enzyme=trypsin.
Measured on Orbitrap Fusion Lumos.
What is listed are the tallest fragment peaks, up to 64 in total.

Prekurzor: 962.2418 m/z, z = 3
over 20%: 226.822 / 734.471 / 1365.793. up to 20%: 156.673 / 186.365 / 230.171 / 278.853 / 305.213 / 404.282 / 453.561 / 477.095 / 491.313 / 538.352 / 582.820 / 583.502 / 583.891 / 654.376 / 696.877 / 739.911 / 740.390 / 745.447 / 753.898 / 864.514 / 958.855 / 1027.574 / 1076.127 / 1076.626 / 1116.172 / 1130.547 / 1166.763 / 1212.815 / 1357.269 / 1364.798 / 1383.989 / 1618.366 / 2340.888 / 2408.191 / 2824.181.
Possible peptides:
  (+304.21)-VSYPIYHIDNIVK(+304.21)PVSK(+304.21), probability 0.99
Modifications: a TMTpro tag on the N-terminus, a TMTpro tag on K13 and a TMTpro tag on K17
Elemental formula: C117[13C]21H221N25[15N]6O34
Calculated monoisotopic mass: 2883.7044 Da
Share of listed intensity explained: 35%
Neutral mass: 2883.704 Da
Ions assigned:
m/z 734.47: y4
m/z 654.38: b3
m/z 582.82: b7^2
m/z 538.35: y2
m/z 753.90: b10^2
m/z 1027.57: b6
m/z 491.31: b2
m/z 1166.76: y5
m/z 864.51: b5
m/z 696.88: b9^2
m/z 583.89: y5^2
m/z 1116.17: y14^2
m/z 404.28: b1
m/z 1076.13: b13^2
m/z 305.21: cleaved tag